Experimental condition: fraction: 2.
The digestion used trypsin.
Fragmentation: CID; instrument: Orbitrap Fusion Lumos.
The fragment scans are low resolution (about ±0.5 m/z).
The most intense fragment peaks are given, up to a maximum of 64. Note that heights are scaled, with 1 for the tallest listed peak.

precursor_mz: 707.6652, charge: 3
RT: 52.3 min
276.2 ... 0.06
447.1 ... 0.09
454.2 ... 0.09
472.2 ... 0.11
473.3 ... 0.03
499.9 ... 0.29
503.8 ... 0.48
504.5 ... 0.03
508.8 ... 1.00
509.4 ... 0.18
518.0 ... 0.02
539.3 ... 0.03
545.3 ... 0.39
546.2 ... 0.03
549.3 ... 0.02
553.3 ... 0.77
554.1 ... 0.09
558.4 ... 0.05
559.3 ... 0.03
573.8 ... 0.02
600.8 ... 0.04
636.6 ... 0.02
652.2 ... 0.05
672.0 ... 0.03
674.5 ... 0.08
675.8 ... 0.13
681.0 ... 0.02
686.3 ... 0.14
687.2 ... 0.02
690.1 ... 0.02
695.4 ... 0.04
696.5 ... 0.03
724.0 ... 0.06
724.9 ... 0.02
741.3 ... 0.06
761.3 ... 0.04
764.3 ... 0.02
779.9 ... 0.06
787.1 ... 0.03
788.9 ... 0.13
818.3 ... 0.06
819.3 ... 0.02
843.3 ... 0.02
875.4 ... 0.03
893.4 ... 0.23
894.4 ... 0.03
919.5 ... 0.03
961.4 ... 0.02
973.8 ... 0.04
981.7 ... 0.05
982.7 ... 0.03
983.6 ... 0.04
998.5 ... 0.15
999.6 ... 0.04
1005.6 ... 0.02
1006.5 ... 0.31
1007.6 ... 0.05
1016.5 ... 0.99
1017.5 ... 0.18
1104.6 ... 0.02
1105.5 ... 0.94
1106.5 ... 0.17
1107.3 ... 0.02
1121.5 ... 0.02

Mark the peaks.
276.2: y2, 545.3: y5, 761.3: y7, 818.3: y8, 919.5: y9, 1016.5: y10, 508.8: y10^2, 558.4: y11^2, 764.3: b4, 893.4: b5, 447.1: b5^2, 1006.5: b6, 503.8: b6^2, 1105.5: b7, 553.3: b7^2, 681.0: b10^2, 788.9: b12^2, 998.5: y10-H2O, 499.9: y10-H2O^2, 549.3: y11-H2O^2, 875.4: b5-H2O, 779.9: b12-H2O^2, 546.2: y5 13C, 819.3: y8 13C, 894.4: b5 13C, 999.6: y10-H2O 13C, 1007.6: b6 13C, 1017.5: y10 13C, 1106.5: b7 13C

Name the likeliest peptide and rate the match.
[TMT6plex]-EM[Oxidation]EEELVPTGSEPGDTR, probability 99%

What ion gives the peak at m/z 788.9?
m/z 788.9 = b12^2; the first 12 residues (EMEEELVPTGSE), charge 2+.

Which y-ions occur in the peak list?
y2, y5, y7, y8, y9, y10 and y11.

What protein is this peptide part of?
182 kDa tankyrase-1-binding protein (TNKS1BP1, Q9C0C2), residues 19 to 35.

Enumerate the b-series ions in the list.
b4, b5, b6, b7, b10 and b12.